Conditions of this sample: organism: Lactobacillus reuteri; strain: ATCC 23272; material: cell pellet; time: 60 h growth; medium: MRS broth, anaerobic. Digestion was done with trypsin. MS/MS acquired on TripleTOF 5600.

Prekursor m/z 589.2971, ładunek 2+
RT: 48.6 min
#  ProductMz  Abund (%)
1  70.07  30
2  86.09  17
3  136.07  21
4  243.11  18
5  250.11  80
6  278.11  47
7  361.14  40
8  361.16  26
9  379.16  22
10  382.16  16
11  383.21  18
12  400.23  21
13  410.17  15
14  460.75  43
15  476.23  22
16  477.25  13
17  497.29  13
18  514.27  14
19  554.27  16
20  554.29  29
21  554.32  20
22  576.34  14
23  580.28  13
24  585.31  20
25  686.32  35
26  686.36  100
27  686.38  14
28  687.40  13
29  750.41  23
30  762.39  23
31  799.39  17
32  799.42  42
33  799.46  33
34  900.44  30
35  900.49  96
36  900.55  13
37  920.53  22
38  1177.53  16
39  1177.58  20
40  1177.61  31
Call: NYTITANPQR [0.99]
Modifications: none; Monoisotopic mass: 1176.5887 Da; Error: -7.7 ppm; From protein: Large ribosomal subunit protein bL33A (rpmG1, B2G5S8); Position in protein: 17-26; Organism: Limosilactobacillus reuteri; Observed mass: 1176.580 Da; Order not shown by the fragments: N1-Y2, P8-R10
Annotation:
* 400.23 = y3
* 514.27 = y4
* 585.31 = y5
* 686.36 = y6
* 799.46 = y7
* 900.49 = y8
* 278.11 = b2
* 379.16 = b3
* 383.21 = y3-NH3
* 361.16 = b3-H2O
* 250.11 = a2
* 580.28 = parent-H2O++
* 1177.61 = parent
* 70.07 = immonium P
* 86.09 = immonium L/I
* 136.07 = immonium Y